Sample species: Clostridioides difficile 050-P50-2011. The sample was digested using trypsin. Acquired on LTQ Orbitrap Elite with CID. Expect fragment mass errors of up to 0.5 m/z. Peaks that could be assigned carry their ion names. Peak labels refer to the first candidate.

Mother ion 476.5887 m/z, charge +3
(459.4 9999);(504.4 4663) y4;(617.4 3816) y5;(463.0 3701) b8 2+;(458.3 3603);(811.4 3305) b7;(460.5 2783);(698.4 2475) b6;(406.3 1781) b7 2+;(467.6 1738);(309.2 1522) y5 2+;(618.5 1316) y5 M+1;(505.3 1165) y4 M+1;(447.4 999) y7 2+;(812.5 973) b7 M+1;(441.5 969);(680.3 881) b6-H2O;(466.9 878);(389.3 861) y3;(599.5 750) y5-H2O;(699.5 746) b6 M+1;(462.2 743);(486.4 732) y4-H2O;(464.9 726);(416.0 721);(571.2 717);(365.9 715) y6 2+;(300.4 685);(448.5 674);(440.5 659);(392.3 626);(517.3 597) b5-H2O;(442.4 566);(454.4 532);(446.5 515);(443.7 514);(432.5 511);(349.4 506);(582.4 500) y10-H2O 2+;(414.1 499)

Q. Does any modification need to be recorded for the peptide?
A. No.

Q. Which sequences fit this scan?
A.
1. FVNSSYIIDTLR: 0.99

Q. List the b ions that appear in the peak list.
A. b6, b7 and b8.

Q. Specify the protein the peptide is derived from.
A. M24 family peptidase (SAMEA1402399_00118, A0AB74Q8A4), residues 118 to 129 (shared; other genes: 3).

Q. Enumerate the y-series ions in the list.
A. y3, y4, y5, y6 and y7.